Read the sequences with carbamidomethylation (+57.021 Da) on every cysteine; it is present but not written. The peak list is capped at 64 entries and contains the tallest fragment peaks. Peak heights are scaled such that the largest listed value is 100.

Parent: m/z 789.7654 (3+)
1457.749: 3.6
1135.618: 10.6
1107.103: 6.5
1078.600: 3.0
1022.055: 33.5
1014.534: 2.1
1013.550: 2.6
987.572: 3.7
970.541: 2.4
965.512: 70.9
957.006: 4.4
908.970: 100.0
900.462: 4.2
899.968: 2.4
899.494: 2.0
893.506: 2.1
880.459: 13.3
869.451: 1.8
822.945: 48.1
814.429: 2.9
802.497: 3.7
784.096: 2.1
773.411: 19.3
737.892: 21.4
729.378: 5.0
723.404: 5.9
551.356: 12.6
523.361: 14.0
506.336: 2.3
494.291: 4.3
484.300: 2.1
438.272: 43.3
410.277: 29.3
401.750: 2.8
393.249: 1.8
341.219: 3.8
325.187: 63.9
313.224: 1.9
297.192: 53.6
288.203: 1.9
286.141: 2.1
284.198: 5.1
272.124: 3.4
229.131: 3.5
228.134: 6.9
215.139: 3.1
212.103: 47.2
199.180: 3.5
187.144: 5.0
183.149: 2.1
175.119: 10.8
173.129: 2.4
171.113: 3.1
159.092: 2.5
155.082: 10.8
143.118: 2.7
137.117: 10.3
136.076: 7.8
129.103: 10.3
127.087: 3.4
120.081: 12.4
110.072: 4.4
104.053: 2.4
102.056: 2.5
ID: PGGLLLGDVAPNFEANTTVGRIR
Match confidence: very high, 99%
Modifications: none; Chemical formula: C104H171N31O32; Theoretical neutral mass: 2366.2706 Da; Precursor error: +1.6 ppm; Bonds covered: 14 of 22; Protein: Peroxiredoxin-6 (PRDX6, P30041); Neutral mass: 2366.274 Da; Order taken from the database: P11-E14, A15-N16, T17-R21
Labelled peaks: 102.056 is imm. E, 120.081 is imm. F, 127.087 is a2, 143.118 is int. GL-CO, 155.082 is b2, 171.113 is int. GL, 175.119 is y1, 212.103 is b3, 228.134 is int. GGL, 272.124 is int. GDV, 284.198 is int. GLL, 286.141 is int. LGD, 288.203 is y2, 297.192 is a4, 325.187 is b4, 341.219 is int. GGLL, 401.750 is y7++, 410.277 is a5, 438.272 is b5, 484.300 is y4-NH3, 494.291 is y9++, 523.361 is a6, 551.356 is b6, 723.404 is b8, 729.378 is y13-NH3++, 737.892 is y13++, 773.411 is y14++, 784.096 is p-NH3+++, 802.497 is y7, 814.429 is y15-NH3++, 822.945 is y15++, 880.459 is y16++, 893.506 is b10, 899.968 is y17-H2O++, 900.462 is y17-NH3++, 908.970 is y17++, 957.006 is y18-NH3++, 965.512 is y18++, 970.541 is y9-NH3, 987.572 is y9, 1013.550 is y19-NH3++, 1022.055 is y19++, 1078.600 is y20++, 1107.103 is y21++, 1135.618 is y22++, 1457.749 is y13-NH3

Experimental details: Source organism: Homo sapiens. The sample: material: cell lysate; method: SILAC, Q Exactive; silac pair: MCF-10A vs MCF-7. Enzyme: trypsin. Peptide fragmentation: HCD.